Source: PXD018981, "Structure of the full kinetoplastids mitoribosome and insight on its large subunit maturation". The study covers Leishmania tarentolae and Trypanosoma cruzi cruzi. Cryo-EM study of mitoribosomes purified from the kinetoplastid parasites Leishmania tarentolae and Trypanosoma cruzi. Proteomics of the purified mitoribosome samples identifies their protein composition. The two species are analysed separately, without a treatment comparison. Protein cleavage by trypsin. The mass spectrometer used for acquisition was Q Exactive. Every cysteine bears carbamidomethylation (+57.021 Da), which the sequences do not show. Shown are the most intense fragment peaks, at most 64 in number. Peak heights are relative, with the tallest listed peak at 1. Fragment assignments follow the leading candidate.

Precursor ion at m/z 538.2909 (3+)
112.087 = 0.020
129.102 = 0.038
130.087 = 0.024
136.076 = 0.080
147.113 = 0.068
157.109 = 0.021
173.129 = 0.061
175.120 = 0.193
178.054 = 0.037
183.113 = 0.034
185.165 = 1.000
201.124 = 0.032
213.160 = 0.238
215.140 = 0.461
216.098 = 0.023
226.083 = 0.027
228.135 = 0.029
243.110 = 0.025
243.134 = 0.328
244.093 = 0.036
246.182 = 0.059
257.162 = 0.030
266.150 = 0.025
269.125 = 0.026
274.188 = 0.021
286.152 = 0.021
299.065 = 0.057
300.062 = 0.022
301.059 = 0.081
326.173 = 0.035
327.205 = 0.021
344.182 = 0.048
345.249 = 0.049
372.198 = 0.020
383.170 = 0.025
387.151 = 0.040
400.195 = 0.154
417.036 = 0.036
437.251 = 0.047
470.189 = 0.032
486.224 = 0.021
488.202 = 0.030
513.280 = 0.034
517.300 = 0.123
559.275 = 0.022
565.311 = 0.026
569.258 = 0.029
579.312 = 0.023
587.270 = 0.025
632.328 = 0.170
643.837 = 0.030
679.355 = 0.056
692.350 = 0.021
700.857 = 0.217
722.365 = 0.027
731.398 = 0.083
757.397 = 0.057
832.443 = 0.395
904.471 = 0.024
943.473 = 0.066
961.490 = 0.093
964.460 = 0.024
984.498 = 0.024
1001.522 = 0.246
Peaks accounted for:
y1: 175.120
y2: 274.188
y3: 437.251
y4: 565.311
y5: 679.355
y7: 904.471
y8: 1001.522
y9 2+: 579.312
y10 2+: 643.837
y11 2+: 700.857
y12 2+: 757.397
b2: 213.160
b3: 327.205
y1-H2O: 157.109
y2-NH3: 257.162
y8-NH3: 984.498
y11-NH3 2+: 692.350
a2: 185.165
internal-NE-CO: 216.098
internal-NE-H2O: 226.083
internal-LN: 228.135
internal-QN: 243.110
internal-NE: 244.093
internal-ER: 286.152
internal-NER: 400.195
internal-LNER: 513.280
immonium R-NH3: 112.087
immonium Y: 136.076
Best match: VLNERPPQNQYVR (secure)
Calculated mass: 1611.8481 Da
Precursor error: +1.7 ppm
Share of listed intensity explained: 50%
Bond coverage: 11 of 12
Measured neutral mass: 1611.851 Da